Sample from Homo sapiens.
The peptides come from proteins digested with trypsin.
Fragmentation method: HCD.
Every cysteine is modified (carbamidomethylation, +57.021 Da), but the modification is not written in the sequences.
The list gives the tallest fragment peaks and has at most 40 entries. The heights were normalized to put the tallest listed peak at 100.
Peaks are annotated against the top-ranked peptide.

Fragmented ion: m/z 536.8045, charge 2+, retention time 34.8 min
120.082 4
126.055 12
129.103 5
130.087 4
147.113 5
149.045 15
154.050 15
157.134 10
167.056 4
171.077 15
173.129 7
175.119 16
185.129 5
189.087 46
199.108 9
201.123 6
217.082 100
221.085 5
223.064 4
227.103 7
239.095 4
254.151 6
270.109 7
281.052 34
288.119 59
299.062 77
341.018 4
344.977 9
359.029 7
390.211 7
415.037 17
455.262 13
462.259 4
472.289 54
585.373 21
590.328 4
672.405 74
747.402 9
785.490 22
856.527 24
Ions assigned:
b2 217.082
y6 672.405
b3 288.119
y4 472.289
a2 189.087
y8 856.527
y7 785.490
y5 585.373
y1 175.119
y4-NH3 455.262
internal AL-CO 157.134
internal PT 199.108
b3-H2O 270.109
internal LS-CO 173.129
internal LS 201.123
internal AL 185.129
Putative peptide: SEALSLPTVR (0.99)
Elemental formula: C46H81N13O16
Share of listed intensity explained: 63%
Species: Homo sapiens
Observed mass: 1071.594 Da